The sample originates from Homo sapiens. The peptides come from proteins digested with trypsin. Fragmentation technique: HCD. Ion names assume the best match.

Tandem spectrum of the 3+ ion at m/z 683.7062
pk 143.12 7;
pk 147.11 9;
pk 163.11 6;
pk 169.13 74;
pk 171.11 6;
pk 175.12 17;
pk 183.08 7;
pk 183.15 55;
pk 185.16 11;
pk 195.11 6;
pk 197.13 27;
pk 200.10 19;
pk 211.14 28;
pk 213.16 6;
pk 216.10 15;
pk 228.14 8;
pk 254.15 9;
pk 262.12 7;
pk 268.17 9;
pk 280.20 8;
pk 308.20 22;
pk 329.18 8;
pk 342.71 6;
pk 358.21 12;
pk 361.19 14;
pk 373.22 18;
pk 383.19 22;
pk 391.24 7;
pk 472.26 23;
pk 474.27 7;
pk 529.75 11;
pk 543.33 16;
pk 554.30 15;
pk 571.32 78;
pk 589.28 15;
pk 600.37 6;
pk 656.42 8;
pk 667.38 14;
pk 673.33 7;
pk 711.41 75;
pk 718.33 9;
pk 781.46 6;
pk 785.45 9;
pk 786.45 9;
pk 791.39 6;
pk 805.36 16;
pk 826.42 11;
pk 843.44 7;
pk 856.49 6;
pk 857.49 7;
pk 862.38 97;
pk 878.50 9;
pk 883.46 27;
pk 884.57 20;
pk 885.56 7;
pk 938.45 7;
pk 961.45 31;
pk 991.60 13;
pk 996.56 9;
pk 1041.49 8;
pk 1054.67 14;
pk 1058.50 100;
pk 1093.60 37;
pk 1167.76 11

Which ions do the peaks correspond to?
175.12 = y1 +R, 589.28 = y4 +NWN, 718.33 = y5 +E, 805.36 = y6 +S, 862.38 = y7 +G, 961.45 = y8 +V, 1058.50 = y9 +P, 529.75 = y9++, 211.14 = b2 +PI, 358.21 = b3 +F, 472.26 = b4 +N, 571.32 = b5 +V, 781.46 = b7 +IP, 991.60 = b9 +PI, 554.30 = b5-NH3, 667.38 = b6-NH3, 183.15 = a2, 543.33 = a5, 169.13 = internal PV-CO, 185.16 = internal VI-CO, 195.11 = internal PP, 197.13 = internal PV, 213.16 = internal VI, 254.15 = internal PVG, 262.12 = internal FN, 308.20 = internal IPP, 361.19 = internal FNV, 474.27 = internal IFNV

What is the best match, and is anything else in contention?
PIFNVIPPIPVGSENWNR
Chance of being right: 99%
Runners-up: none close

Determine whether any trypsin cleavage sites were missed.
Count: 0.

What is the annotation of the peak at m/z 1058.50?
m/z 1058.50 is identified as y9, representing the last 9 residues (PVGSENWNR), charge 1+.